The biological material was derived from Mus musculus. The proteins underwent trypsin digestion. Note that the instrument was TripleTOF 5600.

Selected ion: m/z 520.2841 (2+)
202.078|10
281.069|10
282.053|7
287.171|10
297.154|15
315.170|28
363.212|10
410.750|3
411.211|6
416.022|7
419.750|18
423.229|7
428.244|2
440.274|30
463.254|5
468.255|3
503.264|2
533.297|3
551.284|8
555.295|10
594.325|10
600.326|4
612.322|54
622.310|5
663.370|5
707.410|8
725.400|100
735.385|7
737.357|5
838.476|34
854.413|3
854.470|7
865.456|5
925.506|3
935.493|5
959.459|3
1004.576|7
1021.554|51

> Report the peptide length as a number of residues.
Residue count: 9.

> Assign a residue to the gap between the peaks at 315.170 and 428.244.
That is a gap of 113.074, so it matches leucine or isoleucine (L/I) (residue mass 113.084).

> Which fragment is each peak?
a3 (287.171) | b3-H2O (297.154) | b3 (315.170) | y6++ (363.212) | y7-H2O++ (410.750) | y7++ (419.750) | b4 (428.244) | y3 (440.274) | y4 (555.295) | y5 (612.322) | y6 (725.400) | b7 (737.357) | y7 (838.476) | b8 (865.456) | y8 (925.506)

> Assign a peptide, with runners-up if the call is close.
NSIIGDHKR
ID confidence: 0.99
Runners-up: none found

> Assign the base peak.
m/z 725.400, ion y6, the last 6 residues (IGDHKR), charge 1+.

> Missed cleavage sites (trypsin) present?
Yes, 1; the enzyme did not cut after K8.